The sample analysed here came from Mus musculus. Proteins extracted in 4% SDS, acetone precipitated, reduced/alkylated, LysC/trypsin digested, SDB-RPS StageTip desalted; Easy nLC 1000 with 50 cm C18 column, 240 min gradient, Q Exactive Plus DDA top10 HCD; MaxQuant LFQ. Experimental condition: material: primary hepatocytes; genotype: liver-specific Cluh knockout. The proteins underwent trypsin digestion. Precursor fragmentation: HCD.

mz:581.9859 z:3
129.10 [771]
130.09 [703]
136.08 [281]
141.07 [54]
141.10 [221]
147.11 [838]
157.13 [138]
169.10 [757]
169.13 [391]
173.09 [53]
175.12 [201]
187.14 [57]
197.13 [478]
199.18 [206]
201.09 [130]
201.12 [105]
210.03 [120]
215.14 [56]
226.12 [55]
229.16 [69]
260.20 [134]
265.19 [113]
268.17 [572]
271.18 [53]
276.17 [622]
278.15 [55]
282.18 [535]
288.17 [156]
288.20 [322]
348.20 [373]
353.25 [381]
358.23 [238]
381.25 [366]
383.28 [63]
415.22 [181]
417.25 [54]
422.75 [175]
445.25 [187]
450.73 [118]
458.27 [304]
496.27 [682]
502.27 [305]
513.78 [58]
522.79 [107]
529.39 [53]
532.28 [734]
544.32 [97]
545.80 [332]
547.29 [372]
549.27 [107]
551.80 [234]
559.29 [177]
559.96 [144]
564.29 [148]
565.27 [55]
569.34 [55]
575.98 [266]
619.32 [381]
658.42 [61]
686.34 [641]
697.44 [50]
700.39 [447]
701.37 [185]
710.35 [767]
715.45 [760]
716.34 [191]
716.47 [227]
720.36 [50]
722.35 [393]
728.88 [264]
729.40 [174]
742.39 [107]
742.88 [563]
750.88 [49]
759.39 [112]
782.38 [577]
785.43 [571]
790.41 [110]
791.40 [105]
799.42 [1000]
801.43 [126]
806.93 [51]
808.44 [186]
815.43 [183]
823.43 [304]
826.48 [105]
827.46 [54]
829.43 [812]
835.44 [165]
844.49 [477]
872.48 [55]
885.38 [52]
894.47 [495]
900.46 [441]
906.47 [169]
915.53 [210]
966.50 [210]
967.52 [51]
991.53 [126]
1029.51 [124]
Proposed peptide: LLRMGEEAEGERLIK
Estimated confidence: near certain
Calculated monoisotopic mass: 1742.9349 Da
Precursor mass error: +0.6 ppm
Intensity explained: 40%
Backbone bonds with an ion: 11 of 14
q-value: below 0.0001
Observed mass: 1742.936 Da
Marked peaks: 129.10 (y1-H2O), 130.09 (y1-NH3), 147.11 (y1), 187.14 (y3^2), 199.18 (a2), 260.20 (y2), 265.19 (y4^2), 358.23 (y6^2), 383.28 (b3), 415.22 (b7^2), 422.75 (y7^2), 450.73 (b8^2), 458.27 (y8^2), 513.78 (y9-H2O^2), 522.79 (y9^2), 529.39 (y4), 575.98 (parent-H2O^3), 658.42 (y5), 686.34 (b12^2), 697.44 (y6-H2O), 700.39 (b6), 715.45 (y6), 742.88 (b13^2), 750.88 (y13-NH3^2), 759.39 (y13^2), 790.41 (b14-H2O^2), 799.42 (b14^2), 801.43 (a7), 806.93 (y14-H2O^2), 826.48 (y7-H2O), 827.46 (y7-NH3), 829.43 (b7), 844.49 (y7), 872.48 (parent^2), 900.46 (b8), 915.53 (y8), 1029.51 (b9)